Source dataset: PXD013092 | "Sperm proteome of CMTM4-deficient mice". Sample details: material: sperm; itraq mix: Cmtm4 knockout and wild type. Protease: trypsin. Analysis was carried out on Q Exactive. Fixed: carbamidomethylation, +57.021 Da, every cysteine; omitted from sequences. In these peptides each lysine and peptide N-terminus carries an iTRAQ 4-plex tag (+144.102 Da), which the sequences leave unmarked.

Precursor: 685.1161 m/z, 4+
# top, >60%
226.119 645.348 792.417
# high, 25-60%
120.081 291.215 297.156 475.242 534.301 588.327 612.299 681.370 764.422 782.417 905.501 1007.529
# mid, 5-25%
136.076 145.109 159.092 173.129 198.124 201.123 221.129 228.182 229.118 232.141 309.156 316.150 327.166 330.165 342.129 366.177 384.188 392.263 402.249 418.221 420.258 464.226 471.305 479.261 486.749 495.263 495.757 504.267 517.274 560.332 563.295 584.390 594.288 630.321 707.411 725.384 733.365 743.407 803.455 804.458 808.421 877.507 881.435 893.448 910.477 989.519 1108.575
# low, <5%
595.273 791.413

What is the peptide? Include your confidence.
SWGLGFLPQASIDLTPQTFNEK (secure)

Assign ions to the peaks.
mz,ion
120.081,imm. F
145.109,whole tag
159.092,imm. W
173.129,int(SI-CO)
198.124,int(PQ-CO)
201.123,int(SI)
226.119,int(PQ)
229.118,int(ID)
232.141,b1
291.215,y1
297.156,int(PQA)
309.156,int(TPQ-H2O)
316.150,int(SID)
327.166,int(TPQ)
330.165,int(DLT)
384.188,int(PQAS)
402.249,y2-H2O
418.221,b2
420.258,y2
475.242,b3
495.263,y7-H2O++
495.757,y7-NH3++
504.267,y7++
517.274,y3-NH3
534.301,y3
560.332,a4
588.327,b4
612.299,int(PQASID)
645.348,b5
681.370,y4
725.384,y11++
764.422,a6
782.417,y5
792.417,b6
877.507,a7
893.448,y6-NH3
905.501,b7
910.477,y6
989.519,y7-H2O
1007.529,y7
1108.575,y8